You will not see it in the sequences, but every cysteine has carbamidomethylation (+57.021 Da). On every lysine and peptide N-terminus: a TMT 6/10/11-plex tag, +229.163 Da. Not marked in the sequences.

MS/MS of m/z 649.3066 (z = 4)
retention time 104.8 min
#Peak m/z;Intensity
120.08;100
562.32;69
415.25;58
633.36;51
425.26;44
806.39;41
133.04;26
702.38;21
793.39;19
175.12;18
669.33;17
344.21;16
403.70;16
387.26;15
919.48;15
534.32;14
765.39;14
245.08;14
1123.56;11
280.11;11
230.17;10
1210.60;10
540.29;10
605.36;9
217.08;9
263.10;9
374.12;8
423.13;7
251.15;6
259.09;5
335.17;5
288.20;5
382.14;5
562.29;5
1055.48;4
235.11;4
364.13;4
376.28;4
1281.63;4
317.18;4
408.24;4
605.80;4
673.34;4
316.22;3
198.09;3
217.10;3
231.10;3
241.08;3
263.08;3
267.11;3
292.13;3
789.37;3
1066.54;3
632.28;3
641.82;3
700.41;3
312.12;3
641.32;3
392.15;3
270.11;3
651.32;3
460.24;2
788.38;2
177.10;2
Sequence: NAFACFDEEASGFIHEDHLR, very high
Mods: only the fixed ones | Monoisotopic mass: 2593.1859 Da | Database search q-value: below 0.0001 | Protein: Myosin regulatory light polypeptide 9 (Myl9, Q9CQ19) | Protein positions: 105-124 | Organism: Mus musculus | Measured neutral mass: 2593.197 Da | Order taken from the database: F6-D7
Assigned peaks: 120.08: Imm-F; 133.04: Imm-C(cam); 175.12: y1; 217.08: internal-DE-CO; 230.17: intact tag; 231.10: internal-EE-CO; 235.11: internal-FD-CO; 241.08: internal-EE-H2O; 245.08: internal-DE; 251.15: internal-IH; 259.09: internal-EE; 263.10: internal-FD; 267.11: internal-HE; 288.20: y2; 292.13: internal-SGF; 316.22: a1; 335.17: y5++; 344.21: b1; 364.13: internal-HED-H2O; 374.12: internal-DEE; 382.14: internal-HED; 387.26: a2; 392.15: internal-FDE; 403.70: y6++; 408.24: y3-NH3; 415.25: b2; 423.13: internal-CFD; 425.26: y3; 460.24: y7++; 534.32: a3; 540.29: y4; 562.29: y9++; 562.32: b3; 605.36: a4; 605.80: y10++; 633.36: b4; 641.32: y11++; 641.82: y11++ isotope; 651.32: y5-H2O; 669.33: y5; 765.39: a5; 788.38: y6-H2O; 789.37: y6-NH3; 793.39: b5; 806.39: y6; 919.48: y7; 1055.48: b7; 1066.54: y8; 1123.56: y9; 1210.60: y10; 1281.63: y11

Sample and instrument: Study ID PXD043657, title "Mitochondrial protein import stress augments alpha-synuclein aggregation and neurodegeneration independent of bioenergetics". The sample originates from Mus musculus. Recorded for this sample: material: spinal cord, Triton X-100 insoluble fraction; extract: 0.5% Triton X-100 insoluble fraction. The proteins underwent trypsin digestion. Mass spectrometer used: Orbitrap Fusion Lumos.